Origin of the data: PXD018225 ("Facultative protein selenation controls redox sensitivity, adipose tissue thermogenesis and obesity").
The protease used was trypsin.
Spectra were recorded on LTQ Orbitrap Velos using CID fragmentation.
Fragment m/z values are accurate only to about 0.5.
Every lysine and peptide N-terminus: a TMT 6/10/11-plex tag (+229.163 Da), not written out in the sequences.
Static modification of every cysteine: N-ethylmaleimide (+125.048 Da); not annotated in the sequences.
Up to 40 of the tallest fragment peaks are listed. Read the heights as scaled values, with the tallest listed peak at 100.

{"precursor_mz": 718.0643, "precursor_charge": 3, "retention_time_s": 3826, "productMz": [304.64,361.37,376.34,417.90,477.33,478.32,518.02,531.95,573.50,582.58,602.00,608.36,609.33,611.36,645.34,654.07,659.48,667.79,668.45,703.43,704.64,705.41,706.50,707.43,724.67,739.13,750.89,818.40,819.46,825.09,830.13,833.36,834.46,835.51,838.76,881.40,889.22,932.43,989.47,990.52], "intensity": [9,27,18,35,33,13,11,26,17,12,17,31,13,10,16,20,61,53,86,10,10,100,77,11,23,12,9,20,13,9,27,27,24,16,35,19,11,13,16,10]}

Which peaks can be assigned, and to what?
m/z 304.64: b3^2+
m/z 361.37: b4^2+
m/z 376.34: y1
m/z 417.90: b5^2+
m/z 477.33: y2
m/z 478.32: y2 13C
m/z 531.95: b6^2+
m/z 573.50: b7-18^2+
m/z 582.58: b7^2+
m/z 602.00: b8-18^2+
m/z 608.36: b3
m/z 609.33: b3 13C
m/z 667.79: b9^2+
m/z 703.43: b4-18
m/z 705.41: y3
m/z 724.67: b10^2+
m/z 818.40: y4
m/z 819.46: y4 13C
m/z 838.76: b11^2+
m/z 889.22: b12^2+
m/z 932.43: y5
m/z 989.47: y6
m/z 990.52: y6 13C

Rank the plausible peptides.
IQHILCTGNLCTK
ID confidence: very strong

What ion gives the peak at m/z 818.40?
The m/z 818.40 peak is y4, meaning the last 4 residues (LCTK), charge 1+.

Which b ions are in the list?
b3, b4, b5, b6, b7, b9, b10, b11 and b12.

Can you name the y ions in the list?
y1, y2, y3, y4, y5 and y6.